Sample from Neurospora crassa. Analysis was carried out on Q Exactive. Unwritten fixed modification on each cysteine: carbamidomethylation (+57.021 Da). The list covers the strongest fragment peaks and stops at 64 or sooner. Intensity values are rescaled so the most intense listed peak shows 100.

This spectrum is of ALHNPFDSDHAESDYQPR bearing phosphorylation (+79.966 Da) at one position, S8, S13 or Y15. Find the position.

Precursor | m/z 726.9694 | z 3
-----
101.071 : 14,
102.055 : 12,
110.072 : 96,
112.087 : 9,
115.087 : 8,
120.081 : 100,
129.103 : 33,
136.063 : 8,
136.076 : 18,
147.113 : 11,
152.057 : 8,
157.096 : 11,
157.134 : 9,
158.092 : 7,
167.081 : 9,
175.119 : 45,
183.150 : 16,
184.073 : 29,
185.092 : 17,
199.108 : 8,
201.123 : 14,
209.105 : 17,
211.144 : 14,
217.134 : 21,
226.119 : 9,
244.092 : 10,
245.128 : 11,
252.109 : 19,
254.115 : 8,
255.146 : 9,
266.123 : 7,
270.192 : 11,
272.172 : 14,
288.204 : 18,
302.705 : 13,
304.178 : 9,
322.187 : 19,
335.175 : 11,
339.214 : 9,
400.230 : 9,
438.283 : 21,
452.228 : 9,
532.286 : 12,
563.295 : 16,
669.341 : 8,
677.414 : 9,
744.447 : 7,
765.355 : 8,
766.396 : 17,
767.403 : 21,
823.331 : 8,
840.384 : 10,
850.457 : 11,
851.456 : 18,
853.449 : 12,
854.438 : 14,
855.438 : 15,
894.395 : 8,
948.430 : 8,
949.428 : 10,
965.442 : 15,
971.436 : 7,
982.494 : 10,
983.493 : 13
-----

The modification resides on S8; written in full, ALHNPFDS(+79.97)DHAESDYQPR. With the modification on S8 there is a fit to y6 at 765.355, y7 at 894.395 and y8 at 965.442; with it on S13 there is not. Putting the modification on S8 matches y4 at 563.295, y7 at 894.395 and y8 at 965.442; putting it on Y15 does not.

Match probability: 0.99
Peak identities:
mz,ion
120.081,Imm-F
110.072,Imm-H
175.119,y1
322.187,b3
136.076,Imm-Y
563.295,y4
965.442,y8
101.071,Imm-Q
272.172,y2
102.055,Imm-E
304.178,b3-H2O
112.087,Imm-R-NH3
255.146,y2-NH3
400.230,y3
157.134,a2
894.395,y7
765.355,y6
158.092,y1-NH3